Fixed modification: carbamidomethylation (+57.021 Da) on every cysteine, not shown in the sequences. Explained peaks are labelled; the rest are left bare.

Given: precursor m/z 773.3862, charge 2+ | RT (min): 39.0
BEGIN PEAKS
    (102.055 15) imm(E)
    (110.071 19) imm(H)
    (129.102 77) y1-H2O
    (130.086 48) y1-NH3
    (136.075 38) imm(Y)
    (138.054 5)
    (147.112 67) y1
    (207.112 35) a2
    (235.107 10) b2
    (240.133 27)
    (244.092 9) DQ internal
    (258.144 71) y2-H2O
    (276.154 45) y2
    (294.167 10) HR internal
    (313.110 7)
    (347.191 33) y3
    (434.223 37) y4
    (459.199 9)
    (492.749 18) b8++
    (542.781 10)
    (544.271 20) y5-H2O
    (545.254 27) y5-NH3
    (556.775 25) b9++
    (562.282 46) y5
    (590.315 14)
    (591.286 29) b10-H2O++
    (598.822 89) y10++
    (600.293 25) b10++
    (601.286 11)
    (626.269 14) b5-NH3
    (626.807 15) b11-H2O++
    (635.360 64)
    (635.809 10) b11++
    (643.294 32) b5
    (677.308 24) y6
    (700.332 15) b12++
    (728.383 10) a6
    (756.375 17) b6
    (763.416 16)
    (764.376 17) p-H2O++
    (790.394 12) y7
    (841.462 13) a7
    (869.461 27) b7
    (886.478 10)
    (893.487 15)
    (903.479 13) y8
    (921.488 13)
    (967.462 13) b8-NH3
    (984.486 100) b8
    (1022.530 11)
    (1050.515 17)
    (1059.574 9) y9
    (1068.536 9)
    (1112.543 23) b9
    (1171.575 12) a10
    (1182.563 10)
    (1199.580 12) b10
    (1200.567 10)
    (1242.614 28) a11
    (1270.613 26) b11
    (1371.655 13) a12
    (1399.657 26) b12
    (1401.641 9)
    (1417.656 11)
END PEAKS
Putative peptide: AYDHRILDQSAEK, very strong
Mods: none
Elemental formula: C66H104N20O23
Monoisotopic mass: 1544.7583 Da
Mass error: -0.3 ppm
Observed mass: 1544.758 Da

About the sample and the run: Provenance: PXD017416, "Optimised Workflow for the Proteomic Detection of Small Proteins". Taxonomy: Bacillus subtilis subsp. subtilis str. 168. Sample details: strain: 168 trp+; material: cells (intracellular proteins); extract: Lys-C digest; method: Q Exactive, HCD. Peptides were fragmented with HCD.